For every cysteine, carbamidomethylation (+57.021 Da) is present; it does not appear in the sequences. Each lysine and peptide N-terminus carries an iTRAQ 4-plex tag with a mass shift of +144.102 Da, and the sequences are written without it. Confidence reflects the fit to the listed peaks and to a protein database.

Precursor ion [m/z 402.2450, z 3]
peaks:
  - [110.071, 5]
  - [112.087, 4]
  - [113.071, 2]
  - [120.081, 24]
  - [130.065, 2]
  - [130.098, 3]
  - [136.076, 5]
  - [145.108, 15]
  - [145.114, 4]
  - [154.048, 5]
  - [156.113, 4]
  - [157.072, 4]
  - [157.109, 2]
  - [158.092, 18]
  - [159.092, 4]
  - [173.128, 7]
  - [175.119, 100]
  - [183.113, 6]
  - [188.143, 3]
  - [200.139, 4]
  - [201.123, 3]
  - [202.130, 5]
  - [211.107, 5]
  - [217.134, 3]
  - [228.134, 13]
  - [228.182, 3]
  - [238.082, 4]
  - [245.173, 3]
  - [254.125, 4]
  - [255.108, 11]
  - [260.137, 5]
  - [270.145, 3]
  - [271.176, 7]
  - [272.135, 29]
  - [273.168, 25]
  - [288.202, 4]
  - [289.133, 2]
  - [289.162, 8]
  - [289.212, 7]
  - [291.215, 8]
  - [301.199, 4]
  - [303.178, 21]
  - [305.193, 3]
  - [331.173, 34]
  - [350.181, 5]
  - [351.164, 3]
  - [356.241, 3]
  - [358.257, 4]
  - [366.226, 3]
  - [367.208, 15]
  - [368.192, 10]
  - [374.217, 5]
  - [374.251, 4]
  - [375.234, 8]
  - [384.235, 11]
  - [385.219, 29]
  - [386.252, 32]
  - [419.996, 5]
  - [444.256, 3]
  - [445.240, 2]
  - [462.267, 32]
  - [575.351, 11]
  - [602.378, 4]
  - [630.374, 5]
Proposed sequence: QLPFLSSLR, probability 99%
Elemental formula: C53[13C]3H93N14[15N]O14
Calculated mass: 1203.7097 Da
Backbone bonds with an ion: 7 of 8
From protein: Spermatogenesis-associated protein 20 (Spata20, Q80YT5)
Protein positions: 750-758
Order taken from the database: P3-F4
Annotation: {"y1": 175.119, "y2": 288.202, "y3": 375.234, "y4": 462.267, "y5": 575.351, "b1": 273.168, "b2": 386.252, "b4": 630.374, "y1-H2O": 157.109, "y1-NH3": 158.092, "y2-NH3": 271.176, "y4-H2O": 444.256, "y4-NH3": 445.240, "a1": 245.173, "a2": 358.257, "a4": 602.378, "internal LS-CO": 173.128, "internal LS-H2O": 183.113, "internal LS": 201.123, "imm(R-NH3)": 112.087, "imm(F)": 120.081, "intact tag": 145.108}

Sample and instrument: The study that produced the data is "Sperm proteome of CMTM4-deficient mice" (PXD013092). The sample was sourced from Mus musculus. Recorded for this sample: material: sperm; itraq mix: Cmtm4 knockout and wild type. The proteins underwent trypsin digestion. Tandem mass spectra were obtained on Q Exactive.